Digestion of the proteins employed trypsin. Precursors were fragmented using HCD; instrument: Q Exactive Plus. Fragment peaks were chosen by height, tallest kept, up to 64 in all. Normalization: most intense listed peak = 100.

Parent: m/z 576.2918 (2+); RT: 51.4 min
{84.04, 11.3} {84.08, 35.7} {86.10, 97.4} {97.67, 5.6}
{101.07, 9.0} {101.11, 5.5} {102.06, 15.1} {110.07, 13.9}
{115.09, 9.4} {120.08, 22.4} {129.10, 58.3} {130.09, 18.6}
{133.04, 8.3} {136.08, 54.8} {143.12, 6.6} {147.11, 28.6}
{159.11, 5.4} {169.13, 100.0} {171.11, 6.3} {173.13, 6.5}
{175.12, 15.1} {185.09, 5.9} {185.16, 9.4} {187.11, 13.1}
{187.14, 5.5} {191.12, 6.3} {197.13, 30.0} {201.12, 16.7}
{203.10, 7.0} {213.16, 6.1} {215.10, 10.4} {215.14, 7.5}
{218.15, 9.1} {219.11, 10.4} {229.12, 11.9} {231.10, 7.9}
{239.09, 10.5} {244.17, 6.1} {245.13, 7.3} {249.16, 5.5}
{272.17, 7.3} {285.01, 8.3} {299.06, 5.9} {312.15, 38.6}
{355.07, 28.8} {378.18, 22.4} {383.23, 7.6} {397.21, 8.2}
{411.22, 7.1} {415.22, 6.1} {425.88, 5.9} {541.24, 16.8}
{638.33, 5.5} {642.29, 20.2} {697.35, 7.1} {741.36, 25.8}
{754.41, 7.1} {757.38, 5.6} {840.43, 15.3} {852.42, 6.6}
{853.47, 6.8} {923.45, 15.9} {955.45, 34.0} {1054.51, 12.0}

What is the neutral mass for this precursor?
The m/z less the proton mass (1.00728), all multiplied by 2, is 1150.569 Da.

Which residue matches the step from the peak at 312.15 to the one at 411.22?
The residue mass of valine (V) is 99.07, which matches the gap of 99.07.

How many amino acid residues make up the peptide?
Peptide length = 10 residues.

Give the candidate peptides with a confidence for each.
PVDVVTYC(cam)AK (99%)

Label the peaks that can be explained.
84.08 → immonium K-NH3
101.11 → immonium K
129.10 → y1-H2O
130.09 → y1-NH3
133.04 → immonium C(cam)
136.08 → immonium Y
147.11 → y1
169.13 → a2
187.11 → internal VD-CO
197.13 → b2
201.12 → y2-NH3
215.10 → internal VD
218.15 → y2
312.15 → b3
378.18 → y3
383.23 → a4
411.22 → b4
415.22 → internal DVVT
541.24 → y4
642.29 → y5
741.36 → y6
840.43 → y7
955.45 → y8
1054.51 → y9

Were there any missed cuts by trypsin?
No missed cleavages.